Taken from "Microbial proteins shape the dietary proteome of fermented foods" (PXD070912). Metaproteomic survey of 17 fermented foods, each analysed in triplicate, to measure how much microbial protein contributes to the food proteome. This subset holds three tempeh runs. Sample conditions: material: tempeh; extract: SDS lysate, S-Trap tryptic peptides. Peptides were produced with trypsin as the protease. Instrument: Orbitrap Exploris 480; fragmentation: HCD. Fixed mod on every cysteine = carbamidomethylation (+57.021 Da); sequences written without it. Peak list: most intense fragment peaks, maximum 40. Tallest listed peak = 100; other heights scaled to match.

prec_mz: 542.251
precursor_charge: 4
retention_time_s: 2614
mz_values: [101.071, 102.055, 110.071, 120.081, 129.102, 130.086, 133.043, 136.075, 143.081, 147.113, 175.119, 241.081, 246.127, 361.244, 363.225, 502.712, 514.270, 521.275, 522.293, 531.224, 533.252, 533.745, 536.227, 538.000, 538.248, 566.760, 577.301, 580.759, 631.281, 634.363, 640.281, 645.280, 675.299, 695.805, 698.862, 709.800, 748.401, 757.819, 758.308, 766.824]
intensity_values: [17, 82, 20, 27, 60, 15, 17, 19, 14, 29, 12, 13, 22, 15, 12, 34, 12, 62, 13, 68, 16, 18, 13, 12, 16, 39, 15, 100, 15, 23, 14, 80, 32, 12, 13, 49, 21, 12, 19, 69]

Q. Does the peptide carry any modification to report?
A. Yes - deamidation on N8.

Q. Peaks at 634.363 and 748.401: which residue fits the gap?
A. Taking the difference yields 114.038, in agreement with asparagine (N), residue mass 114.043.

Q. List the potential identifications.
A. ERGCETRN(deam)GVEENICTLK (fairly confident)

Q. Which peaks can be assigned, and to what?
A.
102.055 a1
129.102 y1-H2O
130.086 y1-NH3
133.043 imm(C(cam))
147.113 y1
361.244 y3
502.712 b8++
521.275 y4
531.224 b9++
538.000 precursor-NH3++++
538.248 precursor-NH3++++ iso1
580.759 b10++
634.363 y5
645.280 b11++
709.800 b12++
748.401 y6
757.819 b13-H2O++
758.308 b13-NH3++
766.824 b13++

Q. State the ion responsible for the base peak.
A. m/z 580.759 is identified as b10++, representing the first 10 residues (ERGCETRNGV), charge 2+.

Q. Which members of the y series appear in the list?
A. y1, y3, y4, y5 and y6.